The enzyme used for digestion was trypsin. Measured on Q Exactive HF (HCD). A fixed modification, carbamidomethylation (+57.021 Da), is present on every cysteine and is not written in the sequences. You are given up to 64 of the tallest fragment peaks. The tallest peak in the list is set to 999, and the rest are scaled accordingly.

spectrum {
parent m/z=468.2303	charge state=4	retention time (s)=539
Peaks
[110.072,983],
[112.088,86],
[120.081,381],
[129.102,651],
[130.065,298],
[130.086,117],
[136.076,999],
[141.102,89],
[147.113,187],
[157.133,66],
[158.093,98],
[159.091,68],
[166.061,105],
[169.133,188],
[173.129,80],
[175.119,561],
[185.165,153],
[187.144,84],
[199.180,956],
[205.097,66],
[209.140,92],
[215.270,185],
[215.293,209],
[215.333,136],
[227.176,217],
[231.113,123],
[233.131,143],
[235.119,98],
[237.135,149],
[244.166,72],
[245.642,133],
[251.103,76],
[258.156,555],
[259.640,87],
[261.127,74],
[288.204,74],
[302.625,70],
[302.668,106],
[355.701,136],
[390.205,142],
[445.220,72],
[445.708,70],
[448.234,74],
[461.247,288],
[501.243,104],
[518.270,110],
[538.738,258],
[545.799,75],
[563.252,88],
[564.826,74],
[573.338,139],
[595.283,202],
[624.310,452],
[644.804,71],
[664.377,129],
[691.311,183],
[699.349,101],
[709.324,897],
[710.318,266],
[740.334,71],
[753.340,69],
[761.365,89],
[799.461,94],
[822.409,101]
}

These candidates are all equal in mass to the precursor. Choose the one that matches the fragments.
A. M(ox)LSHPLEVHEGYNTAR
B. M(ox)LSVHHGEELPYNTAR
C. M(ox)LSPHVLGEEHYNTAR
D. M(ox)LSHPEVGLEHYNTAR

The answer is C, M(ox)LSPHVLGEEHYNTAR.

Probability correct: 99%
Ion assignments:
mz,ion
136.076,Y immonium
110.072,H immonium
175.119,y1
624.310,y5
461.247,y4
538.738,y9^2
595.283,y10^2
233.131,a2
518.270,b5-64
158.093,y1-17
761.365,y6
112.088,R-17 immonium
261.127,b2
445.708,y7^2
753.340,b13-18^2